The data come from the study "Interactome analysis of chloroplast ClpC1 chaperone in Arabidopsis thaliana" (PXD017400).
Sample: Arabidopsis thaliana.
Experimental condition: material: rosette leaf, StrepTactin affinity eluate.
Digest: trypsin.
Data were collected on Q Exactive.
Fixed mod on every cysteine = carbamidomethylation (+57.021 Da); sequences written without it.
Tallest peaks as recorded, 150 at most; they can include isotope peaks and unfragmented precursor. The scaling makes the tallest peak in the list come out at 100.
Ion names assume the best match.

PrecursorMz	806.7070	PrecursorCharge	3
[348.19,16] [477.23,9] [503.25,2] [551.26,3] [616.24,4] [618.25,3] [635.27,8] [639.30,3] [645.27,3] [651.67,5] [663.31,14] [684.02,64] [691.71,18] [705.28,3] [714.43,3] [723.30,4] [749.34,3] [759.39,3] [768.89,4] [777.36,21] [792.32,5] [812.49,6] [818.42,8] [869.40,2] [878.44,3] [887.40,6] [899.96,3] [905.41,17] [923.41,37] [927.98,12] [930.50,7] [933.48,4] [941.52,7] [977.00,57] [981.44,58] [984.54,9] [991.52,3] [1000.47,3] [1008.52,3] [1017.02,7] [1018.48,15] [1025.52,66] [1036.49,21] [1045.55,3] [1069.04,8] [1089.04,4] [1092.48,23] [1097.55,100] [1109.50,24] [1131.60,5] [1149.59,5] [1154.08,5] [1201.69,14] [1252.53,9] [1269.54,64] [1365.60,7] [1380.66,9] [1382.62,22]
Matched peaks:
348.19	y3 +SNK
477.23	y4 +E
663.31	y5 +W
777.36	y6 +N
981.44	y8 +GF
1109.50	y9 +Q
1269.54	y10 +C
635.27	y10++
1382.62	y11 +L
503.25	b6
923.41	b10
1036.49	b11 +I
1149.59	b12 +L
1092.48	y9-NH3
1252.53	y10-NH3
1365.60	y11-NH3
905.41	b10-H2O
1018.48	b11-H2O
Best candidate: ISSGTGSGFEILCQGFNWESNK
Certainty: 0.90
Lower-ranked matches: n/a
Mass error: +1.4 ppm
Cleavages seen: 10 of 21
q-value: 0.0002
Observed mass: 2417.099 Da